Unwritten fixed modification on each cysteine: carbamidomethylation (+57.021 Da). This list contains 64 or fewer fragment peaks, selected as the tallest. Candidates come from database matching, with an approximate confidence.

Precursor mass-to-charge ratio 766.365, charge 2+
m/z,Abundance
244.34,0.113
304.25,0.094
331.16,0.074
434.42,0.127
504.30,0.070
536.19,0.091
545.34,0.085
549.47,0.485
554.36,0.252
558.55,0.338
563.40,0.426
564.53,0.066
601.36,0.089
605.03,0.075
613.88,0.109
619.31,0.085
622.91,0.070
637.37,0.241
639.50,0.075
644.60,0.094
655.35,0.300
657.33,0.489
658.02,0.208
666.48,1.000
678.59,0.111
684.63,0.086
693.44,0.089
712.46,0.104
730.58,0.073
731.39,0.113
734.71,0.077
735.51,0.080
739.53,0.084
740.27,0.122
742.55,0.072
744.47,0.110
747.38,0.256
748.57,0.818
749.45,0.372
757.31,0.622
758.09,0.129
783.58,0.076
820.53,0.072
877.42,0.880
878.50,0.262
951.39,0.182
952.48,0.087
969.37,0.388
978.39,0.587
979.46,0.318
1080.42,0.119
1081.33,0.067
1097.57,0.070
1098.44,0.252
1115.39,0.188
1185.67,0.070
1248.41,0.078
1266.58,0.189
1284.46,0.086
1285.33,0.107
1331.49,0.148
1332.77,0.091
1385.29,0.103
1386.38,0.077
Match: SISEHTGAADESVTK
Confidence: 99%
Other contenders: -
Elemental formula: C62H102N18O27 | Monoisotopic mass: 1530.7162 Da | Explained intensity: 63% | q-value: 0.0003 | Neutral mass: 1530.715 Da | Residues whose order the peaks leave open: S1-I2, A9-D10
Identified fragments: y4 at 434.42 | b5-H2O at 536.19 | y5-H2O at 545.34 | b5 at 554.36 | y11++ at 558.55 | y5 at 563.40 | y5 isotope at 564.53 | y12-H2O++ at 613.88 | y12++ at 622.91 | b6-H2O at 637.37 | b6 at 655.35 | y13++ at 666.48 | b14++ at 693.44 | b7 at 712.46 | y7-H2O at 731.39 | prec-H2O++ at 757.31 | b8 at 783.58 | y8 at 820.53 | y9 at 877.42 | y9 isotope at 878.50 | b10-H2O at 951.39 | b10-H2O isotope at 952.48 | b10 at 969.37 | y10 at 978.39 | y10 isotope at 979.46 | b11-H2O at 1080.42 | b11-H2O isotope at 1081.33 | y11-H2O at 1097.57 | b11 at 1098.44 | y11 at 1115.39 | b12 at 1185.67 | b13-H2O at 1266.58 | b13 at 1284.46 | y13 at 1331.49

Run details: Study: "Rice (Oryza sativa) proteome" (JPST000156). The biological material was derived from Oryza sativa. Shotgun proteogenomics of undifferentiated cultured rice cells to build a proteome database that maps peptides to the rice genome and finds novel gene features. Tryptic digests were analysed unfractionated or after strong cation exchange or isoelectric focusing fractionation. Experimental condition: material: undifferentiated cultured cells; extract: tryptic digest. The proteins had been digested by trypsin. What were the spectra measured on? LTQ Orbitrap. Fragment tolerance: 0.5 m/z.